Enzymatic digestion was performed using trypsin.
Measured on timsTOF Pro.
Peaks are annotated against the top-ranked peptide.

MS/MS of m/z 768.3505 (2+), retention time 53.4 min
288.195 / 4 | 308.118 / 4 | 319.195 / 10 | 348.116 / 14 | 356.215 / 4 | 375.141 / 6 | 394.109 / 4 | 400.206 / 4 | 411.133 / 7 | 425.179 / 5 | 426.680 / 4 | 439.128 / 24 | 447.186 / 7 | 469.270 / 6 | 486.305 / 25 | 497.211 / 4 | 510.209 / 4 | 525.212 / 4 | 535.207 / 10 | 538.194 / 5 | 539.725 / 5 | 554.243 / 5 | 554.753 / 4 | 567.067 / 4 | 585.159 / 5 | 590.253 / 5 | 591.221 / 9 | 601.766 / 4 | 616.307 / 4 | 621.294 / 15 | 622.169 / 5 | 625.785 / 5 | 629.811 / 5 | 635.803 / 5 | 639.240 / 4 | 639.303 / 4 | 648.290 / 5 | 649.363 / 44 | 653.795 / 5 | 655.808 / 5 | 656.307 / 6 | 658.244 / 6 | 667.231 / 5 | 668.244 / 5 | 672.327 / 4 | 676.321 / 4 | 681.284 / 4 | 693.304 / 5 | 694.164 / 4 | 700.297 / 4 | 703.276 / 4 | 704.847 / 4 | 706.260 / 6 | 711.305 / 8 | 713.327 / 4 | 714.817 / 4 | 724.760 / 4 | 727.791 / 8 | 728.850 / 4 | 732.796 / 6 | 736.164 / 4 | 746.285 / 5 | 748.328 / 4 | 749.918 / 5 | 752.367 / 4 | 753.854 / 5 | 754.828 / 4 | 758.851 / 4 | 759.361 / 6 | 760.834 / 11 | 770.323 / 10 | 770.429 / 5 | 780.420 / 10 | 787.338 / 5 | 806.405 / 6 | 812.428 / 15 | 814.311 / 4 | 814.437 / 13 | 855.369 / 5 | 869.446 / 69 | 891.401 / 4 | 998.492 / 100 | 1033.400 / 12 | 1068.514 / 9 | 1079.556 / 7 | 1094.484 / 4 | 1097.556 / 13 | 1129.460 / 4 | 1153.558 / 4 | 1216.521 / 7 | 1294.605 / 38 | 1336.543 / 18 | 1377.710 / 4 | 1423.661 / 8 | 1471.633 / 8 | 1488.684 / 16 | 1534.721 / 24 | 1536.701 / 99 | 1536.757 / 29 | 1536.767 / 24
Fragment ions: 486.305 [y4]; 649.363 [y5 +Y]; 812.428 [y6 +Y]; 869.446 [y7 +G]; 998.492 [y8 +E]; 1097.556 [y9 +V]; 439.128 [b3 +YDC[+57.0215]]; 538.194 [b4 +V]; 667.231 [b5 +E]; 469.270 [y4-NH3]; 1079.556 [y9-H2O]; 411.133 [a3]; 639.240 [a5]
Leading candidate: YDC[+57.0215]VEGYYPTIR
How sure: probable
Close rivals: none
Calculated mass: 1534.6762 Da; Precursor error: +6.6 ppm; Intensity explained: 32%; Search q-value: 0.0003